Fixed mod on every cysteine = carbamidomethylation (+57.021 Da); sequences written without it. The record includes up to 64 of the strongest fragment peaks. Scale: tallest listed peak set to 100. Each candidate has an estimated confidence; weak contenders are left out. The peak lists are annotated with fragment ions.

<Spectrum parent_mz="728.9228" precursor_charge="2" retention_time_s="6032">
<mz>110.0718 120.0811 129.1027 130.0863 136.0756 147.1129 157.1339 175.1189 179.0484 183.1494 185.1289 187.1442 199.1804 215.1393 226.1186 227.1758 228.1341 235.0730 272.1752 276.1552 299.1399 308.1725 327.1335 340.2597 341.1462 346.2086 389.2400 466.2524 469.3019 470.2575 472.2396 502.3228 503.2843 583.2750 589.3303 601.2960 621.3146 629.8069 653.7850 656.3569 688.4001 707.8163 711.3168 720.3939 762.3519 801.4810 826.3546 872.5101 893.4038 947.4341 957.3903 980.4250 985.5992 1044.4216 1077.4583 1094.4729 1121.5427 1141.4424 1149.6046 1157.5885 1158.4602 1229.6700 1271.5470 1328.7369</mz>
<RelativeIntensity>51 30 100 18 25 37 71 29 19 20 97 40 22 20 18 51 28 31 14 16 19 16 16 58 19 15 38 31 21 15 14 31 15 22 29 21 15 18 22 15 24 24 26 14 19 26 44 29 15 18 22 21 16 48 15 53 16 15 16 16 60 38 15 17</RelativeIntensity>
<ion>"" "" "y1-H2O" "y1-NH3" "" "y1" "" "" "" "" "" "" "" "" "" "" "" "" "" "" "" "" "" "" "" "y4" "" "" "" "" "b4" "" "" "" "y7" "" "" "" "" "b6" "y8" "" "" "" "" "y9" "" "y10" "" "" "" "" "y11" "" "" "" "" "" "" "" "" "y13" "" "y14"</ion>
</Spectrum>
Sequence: KVEDLALVSGVGAAK
Estimated confidence: confident
Not ruled out: -
Molecular formula: C64H113N17O21; Precursor mass error: +0.9 ppm; Explained intensity: 21%; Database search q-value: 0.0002; Protein: Endonuclease/exonuclease/phosphatase family domain-containing protein 1 (EEPD1, A0A8V0Z915); Position in protein: 76-90; Species: Gallus gallus; Precursor neutral mass: 1455.831 Da; Residues whose order the peaks leave open: E3-D4, S9-V11, G12-A14
Further peaks fit a co-eluting peptide: ALINSMDQNM(ox)FR [z=2] - y1 175.1189, b2 185.1289, y6 826.3546, y7 957.3903, y8 1044.4216, y9 1158.4602, y10 1271.5470

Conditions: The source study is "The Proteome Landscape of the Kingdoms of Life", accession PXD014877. Sample conditions: organism: Gallus gallus; fraction: high-pH fraction 7. For digestion, trypsin was used. Fragmentation: HCD; instrument: Q Exactive.